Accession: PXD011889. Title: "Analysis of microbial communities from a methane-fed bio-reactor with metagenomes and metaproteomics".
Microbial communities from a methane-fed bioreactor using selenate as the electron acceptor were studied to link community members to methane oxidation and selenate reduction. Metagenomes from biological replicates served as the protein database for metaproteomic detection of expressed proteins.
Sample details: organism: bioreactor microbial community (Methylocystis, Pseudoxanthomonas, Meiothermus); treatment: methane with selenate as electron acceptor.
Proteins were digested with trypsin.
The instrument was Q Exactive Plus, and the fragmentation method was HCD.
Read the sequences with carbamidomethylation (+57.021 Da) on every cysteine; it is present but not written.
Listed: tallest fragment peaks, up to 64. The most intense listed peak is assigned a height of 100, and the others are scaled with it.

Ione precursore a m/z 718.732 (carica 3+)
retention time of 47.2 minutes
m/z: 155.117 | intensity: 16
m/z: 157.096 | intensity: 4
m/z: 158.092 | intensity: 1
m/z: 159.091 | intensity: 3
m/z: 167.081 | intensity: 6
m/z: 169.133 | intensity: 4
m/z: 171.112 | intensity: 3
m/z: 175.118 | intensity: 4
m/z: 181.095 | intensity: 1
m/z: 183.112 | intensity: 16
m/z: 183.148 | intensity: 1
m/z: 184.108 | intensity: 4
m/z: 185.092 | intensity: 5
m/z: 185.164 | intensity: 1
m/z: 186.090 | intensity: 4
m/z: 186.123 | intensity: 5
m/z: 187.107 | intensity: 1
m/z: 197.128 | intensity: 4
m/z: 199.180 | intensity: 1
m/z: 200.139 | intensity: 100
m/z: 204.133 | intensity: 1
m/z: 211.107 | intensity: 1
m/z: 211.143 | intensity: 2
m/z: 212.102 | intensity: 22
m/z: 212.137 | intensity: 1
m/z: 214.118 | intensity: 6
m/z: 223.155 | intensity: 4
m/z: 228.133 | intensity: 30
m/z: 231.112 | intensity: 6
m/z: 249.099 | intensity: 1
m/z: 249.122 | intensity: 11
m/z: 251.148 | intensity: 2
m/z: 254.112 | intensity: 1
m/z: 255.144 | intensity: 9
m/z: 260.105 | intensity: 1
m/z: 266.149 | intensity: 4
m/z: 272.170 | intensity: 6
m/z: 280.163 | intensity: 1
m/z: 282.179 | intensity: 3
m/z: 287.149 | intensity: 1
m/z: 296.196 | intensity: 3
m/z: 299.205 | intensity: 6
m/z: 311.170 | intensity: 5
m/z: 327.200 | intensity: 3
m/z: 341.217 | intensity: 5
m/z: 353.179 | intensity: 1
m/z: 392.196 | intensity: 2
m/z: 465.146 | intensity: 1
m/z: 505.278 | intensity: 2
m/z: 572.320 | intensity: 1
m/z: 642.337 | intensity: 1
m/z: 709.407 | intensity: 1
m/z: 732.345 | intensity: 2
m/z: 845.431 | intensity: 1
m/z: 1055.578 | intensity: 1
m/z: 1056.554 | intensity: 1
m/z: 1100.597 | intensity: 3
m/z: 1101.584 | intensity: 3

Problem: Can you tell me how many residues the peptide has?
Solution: 19 residues in total.

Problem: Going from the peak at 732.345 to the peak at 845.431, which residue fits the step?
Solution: The peaks are 113.086 apart, matching leucine or isoleucine (L/I) with residue mass 113.084.

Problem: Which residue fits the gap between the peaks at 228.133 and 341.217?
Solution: The residue mass of leucine or isoleucine (L/I) is 113.084, which matches the gap of 113.084.

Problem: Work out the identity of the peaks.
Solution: 175.118 y1 +R, 272.170 y2 +P, 186.123 y3²⁺ +V, 732.345 y6 +CSN, 845.431 y7 +I, 228.133 b2 +NI, 341.217 b3 +L, 158.092 y1-NH3, 255.144 y2-NH3, 211.107 b2-NH3, 200.139 a2, 157.096 int. GV, 169.133 int. VP-CO, 171.112 int. LG, 183.148 int. PI-CO, 197.128 int. VP, 211.143 int. PI, 214.118 int. NV, 311.170 int. NVP, 327.200 int. LGGV

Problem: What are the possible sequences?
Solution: NILGGVIFREPIICSNVPR (prob. 99%)